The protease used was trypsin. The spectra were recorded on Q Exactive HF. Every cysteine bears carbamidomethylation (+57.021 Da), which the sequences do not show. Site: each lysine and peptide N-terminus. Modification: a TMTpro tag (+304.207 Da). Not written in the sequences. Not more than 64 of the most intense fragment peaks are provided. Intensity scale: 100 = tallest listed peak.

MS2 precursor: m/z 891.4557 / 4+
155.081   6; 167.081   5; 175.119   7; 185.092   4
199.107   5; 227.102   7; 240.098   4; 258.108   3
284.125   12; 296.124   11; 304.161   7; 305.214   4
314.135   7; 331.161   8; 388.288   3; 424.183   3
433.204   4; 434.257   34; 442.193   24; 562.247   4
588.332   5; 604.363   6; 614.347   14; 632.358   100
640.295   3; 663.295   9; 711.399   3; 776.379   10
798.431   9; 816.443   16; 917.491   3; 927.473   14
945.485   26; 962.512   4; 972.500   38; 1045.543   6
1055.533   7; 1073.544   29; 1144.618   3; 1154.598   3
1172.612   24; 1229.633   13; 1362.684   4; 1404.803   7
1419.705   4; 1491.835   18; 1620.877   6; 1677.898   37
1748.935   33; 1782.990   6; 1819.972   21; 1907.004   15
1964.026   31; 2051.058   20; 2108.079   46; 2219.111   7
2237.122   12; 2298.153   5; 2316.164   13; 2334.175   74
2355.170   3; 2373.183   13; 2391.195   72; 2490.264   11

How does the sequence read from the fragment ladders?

Since the precursor at m/z 891.4557 has charge 4+, its neutral mass is 3561.794 Da.

Here is the y series, read from the C-terminus and starting from water plus a proton (19.018):
y1 175.119: +156.101 = R
y2 304.161: +129.042 = E
y3 433.204: +129.043 = E
y4 562.247: +129.043 = E
y5 663.295: +101.048 = T
y6 776.379: +113.084 = L/I
y8 972.500: +196.121 = tentatively P + V, order unknown
y9 1404.803: +432.303 = K(+304.21)
y10 1491.835: +87.032 = S
y11 1620.877: +129.042 = E
y12 1677.898: +57.021 = G
y13 1748.935: +71.037 = A
y14 1819.972: +71.037 = A
y15 1907.004: +87.032 = S
y16 1964.026: +57.022 = G
y17 2051.058: +87.032 = S
y18 2108.079: +57.021 = G
y19 2237.122: +129.043 = E
y20 2334.175: +97.053 = P
y21 2391.195: +57.020 = G
y22 2490.264: +99.069 = V
From the end of the y ladder to the whole peptide (MH+): 1072.54 = a stretch of undetermined residues

b ions, from the N-terminus, starting at a proton (1.007):
b1 434.257: +433.250 = E with the terminal +304.21
b3 632.358: +198.101 = tentatively P + T, order unknown
b5 816.443: +184.085 = tentatively P + S, order unknown
b6 945.485: +129.042 = E
b7 1073.544: +128.059 = Q
b8 1172.612: +99.068 = V
b9 1229.633: +57.021 = G

What the steps support is E[gap 198.101][gap 184.085]EQVGPEGSGSAAGESK[gap 196.121]LTEEER; they leave the rest open. L stands for leucine or isoleucine, which have the same mass.

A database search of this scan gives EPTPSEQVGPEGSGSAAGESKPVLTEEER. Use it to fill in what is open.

The gap of 198.101 is PT, calculated 198.100.
The gap of 184.085 is PS, calculated 184.085.
The gap of 196.121 is PV, calculated 196.121.
Whole peptide: calculated 3561.793 Da, measured 3561.794.

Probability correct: 99%
Fragment annotation: 155.081 = GP internal | 167.081 = PS-H2O internal | 175.119 = y1 | 185.092 = PS internal | 199.107 = PT internal | 227.102 = PE internal | 240.098 = EQ-H2O internal | 258.108 = EQ internal | 284.125 = GPE internal | 296.124 = PSE-H2O internal | 304.161 = y2 | 305.214 = tag ion | 314.135 = PSE internal | 433.204 = y3 | 434.257 = b1 | 442.193 = PSEQ internal | 562.247 = y4 | 604.363 = a3 | 614.347 = b3-H2O | 632.358 = b3 | 640.295 = PTPSEQ internal | 663.295 = y5 | 711.399 = b4-H2O | 776.379 = y6 | 798.431 = b5-H2O | 816.443 = b5 | 917.491 = a6 | 927.473 = b6-H2O | 945.485 = b6 | 972.500 = y8 | 1045.543 = y18-H2O^2 | 1055.533 = b7-H2O | 1073.544 = b7 | 1144.618 = a8 | 1154.598 = b8-H2O | 1172.612 = b8 | 1229.633 = b9 | 1404.803 = y9 | 1491.835 = y10 | 1620.877 = y11 | 1677.898 = y12 | 1748.935 = y13 | 1819.972 = y14 | 1907.004 = y15 | 1964.026 = y16 | 2051.058 = y17 | 2108.079 = y18 | 2219.111 = y19-H2O | 2237.122 = y19 | 2316.164 = y20-H2O | 2334.175 = y20 | 2373.183 = y21-H2O | 2391.195 = y21 | 2490.264 = y22